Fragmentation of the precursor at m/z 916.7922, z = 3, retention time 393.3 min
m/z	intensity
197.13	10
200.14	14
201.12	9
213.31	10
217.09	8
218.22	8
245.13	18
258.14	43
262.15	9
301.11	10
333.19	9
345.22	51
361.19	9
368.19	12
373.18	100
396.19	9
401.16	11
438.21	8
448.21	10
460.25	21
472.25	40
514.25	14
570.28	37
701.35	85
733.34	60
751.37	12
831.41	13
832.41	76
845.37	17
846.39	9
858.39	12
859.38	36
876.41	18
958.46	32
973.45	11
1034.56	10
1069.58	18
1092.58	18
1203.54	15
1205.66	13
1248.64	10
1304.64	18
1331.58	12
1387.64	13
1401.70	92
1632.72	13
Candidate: EGNLSDLFPFQVPGTTNVVSADN(deam)GIR [90%]
Modifications: deamidation on N23; Chemical formula: C120H186N32O42; Explained intensity: 72%; Backbone bonds with an ion: 9 of 25; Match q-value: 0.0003; Protein match: acetyl-CoA C-acyltransferase (TRIADDRAFT_50073, B3RSZ4)
Ion assignments: 345.22 y3, 460.25 y4, 733.34 y7, 832.41 y8, 1304.64 y13, 1401.70 y14, 701.35 y14++, 301.11 b3, 876.41 b8, 973.45 b9, 514.25 y10-H2O++, 396.19 b4-H2O, 858.39 b8-H2O, 859.38 b8-NH3, 197.13 int VP, 201.12 int LS, 245.13 int FP, 258.14 int VSA, 373.18 int PFQ, 401.16 int DN(deam)GI, 472.25 int PFQV, 570.28 int PGTTNV

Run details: Sample origin: Trichoplax sp. H2. Experimental condition: material: whole animals. The protein sample was treated with trypsin for digestion. Mass spectrometer Q Exactive, fragmentation HCD.